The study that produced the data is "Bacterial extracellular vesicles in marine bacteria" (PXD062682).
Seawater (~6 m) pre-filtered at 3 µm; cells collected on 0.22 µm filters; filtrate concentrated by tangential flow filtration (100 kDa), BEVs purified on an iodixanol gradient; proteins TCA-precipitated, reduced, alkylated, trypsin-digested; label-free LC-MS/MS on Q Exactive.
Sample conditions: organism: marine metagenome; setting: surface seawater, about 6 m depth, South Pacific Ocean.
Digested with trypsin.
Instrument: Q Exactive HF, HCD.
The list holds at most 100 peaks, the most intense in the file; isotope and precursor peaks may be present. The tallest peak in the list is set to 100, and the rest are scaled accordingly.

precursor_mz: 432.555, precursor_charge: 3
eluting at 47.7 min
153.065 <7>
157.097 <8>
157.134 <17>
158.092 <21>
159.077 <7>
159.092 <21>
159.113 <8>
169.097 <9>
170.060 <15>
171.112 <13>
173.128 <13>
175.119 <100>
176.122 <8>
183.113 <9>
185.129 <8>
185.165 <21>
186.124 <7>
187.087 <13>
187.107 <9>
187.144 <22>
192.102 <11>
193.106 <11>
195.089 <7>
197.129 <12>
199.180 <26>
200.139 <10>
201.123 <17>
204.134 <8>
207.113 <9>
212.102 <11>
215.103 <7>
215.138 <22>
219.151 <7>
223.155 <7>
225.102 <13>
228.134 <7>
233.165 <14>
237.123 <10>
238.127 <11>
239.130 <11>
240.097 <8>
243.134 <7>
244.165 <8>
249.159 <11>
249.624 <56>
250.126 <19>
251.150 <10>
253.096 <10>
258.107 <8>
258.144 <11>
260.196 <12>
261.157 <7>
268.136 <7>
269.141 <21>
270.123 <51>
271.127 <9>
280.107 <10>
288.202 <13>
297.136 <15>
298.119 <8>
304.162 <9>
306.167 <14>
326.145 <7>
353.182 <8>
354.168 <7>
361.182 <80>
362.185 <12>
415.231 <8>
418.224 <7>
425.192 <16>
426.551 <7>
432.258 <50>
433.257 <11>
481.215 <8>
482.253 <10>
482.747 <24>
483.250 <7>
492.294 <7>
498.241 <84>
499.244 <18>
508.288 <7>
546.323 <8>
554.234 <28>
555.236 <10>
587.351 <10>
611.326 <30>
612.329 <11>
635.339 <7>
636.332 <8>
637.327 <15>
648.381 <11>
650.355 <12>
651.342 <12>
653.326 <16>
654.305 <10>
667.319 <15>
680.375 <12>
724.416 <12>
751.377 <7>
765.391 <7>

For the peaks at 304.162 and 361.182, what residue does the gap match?
The gap amounts to 57.020; the matching residue is glycine (G) at residue mass 57.021.

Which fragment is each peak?
175.119	y1
304.162	y2
361.182	y3
498.241	y4
249.624	y4++
611.326	y5
306.167	y5++
724.416	y6
158.092	y1-NH3
481.215	y4-NH3
418.224	y7-H2O++
482.253	y8-H2O++
482.747	y8-NH3++
297.136	b2-H2O
298.119	b2-NH3
425.192	b3-H2O
554.234	b4-H2O
667.319	b5-H2O
426.551	precursor-H2O+++
195.089	int(HG)
215.138	int(EL-CO)
223.155	int(LH-CO)
240.097	int(QE-H2O)
243.134	int(EL)
251.150	int(LH)
258.107	int(QE)
159.092	W immonium
176.122	y1 isotope
250.126	y4++ isotope
362.185	y3 isotope
483.250	y8-NH3++ isotope
499.244	y4 isotope
555.236	b4-H2O isotope
612.329	y5 isotope

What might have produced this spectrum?
QWQELLHGER (99%)

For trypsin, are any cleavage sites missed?
Missed cleavages: none.

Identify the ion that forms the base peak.
The ion observed at m/z 175.119 is y1. It represents the last residue (R), charge 1+.

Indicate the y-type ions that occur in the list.
y1, y2, y3, y4, y5 and y6.

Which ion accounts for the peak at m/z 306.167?
The ion observed at m/z 306.167 is y5++. It represents the last 5 residues (LHGER), charge 2+.